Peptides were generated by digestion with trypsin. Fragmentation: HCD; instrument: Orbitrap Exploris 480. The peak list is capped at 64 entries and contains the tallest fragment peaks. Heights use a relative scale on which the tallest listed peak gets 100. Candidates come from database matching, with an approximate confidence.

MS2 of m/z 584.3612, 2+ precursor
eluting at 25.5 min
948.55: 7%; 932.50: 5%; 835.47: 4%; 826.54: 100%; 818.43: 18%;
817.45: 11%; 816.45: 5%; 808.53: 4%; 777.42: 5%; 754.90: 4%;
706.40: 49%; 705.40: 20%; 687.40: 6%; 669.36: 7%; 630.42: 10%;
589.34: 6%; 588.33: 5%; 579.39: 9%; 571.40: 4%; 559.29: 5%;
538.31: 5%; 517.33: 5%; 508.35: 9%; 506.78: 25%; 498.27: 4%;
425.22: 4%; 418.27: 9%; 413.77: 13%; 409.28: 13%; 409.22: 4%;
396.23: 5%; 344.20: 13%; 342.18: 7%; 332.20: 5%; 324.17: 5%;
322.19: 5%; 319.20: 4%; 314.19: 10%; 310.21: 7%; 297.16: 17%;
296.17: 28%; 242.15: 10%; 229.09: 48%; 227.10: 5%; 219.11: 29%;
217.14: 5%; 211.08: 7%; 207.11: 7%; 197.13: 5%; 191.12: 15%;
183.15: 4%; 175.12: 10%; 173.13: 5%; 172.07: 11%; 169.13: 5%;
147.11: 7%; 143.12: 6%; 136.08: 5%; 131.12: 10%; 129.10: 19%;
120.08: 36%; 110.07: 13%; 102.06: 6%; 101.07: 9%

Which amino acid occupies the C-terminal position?
Lysine, K.

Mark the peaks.
mz,ion
826.54,y8
229.09,b3
129.10,y1-H2O
413.77,y8(2+)
409.28,int PVLV
172.07,b2
314.19,a4
630.42,y6
579.39,int PVLVVA
508.35,int PVLVV
418.27,y4
342.18,b4
147.11,y1
211.08,b3-H2O
310.21,int IPV
517.33,y5
324.17,b4-H2O
808.53,y8-H2O
319.20,y3

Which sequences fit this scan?
  GNGIPVLVVATK [99%]

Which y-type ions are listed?
y1, y3, y4, y5, y6 and y8.